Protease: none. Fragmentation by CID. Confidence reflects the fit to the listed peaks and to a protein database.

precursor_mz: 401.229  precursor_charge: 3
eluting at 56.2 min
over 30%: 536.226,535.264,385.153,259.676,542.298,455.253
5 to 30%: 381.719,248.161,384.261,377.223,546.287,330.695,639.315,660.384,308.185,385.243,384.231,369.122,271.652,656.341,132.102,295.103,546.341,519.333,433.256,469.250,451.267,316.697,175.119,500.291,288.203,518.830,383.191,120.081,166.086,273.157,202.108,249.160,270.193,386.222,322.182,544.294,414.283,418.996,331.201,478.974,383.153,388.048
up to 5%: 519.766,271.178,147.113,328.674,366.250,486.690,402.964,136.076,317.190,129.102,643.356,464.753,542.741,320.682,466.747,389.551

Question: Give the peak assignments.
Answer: F immonium 120.081, y1-H2O 129.102, Y immonium 136.076, y1 147.113, y2 248.161, b2 270.193, y4 2+ 271.652, b5-NH3 2+ 322.182, y5 2+ 328.674, b5 2+ 330.695, b3 433.256, y7 2+ 466.747, b7-NH3 2+ 469.250, y4 542.298, b4 546.341, y5-NH3 639.315, b5-NH3 643.356, y5 656.341, b5 660.384

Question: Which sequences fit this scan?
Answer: LRYLNFFTK - very strong

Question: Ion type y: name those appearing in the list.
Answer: y1, y2, y4, y5 and y7.

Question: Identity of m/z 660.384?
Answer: For m/z 660.384, the assignment is b5: the first 5 residues (LRYLN), charge 1+.

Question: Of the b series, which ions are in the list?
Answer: b2, b3, b4 and b5.

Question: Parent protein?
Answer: Proliferating cell nuclear antigen (PCNA, P12004), residues 209 to 217.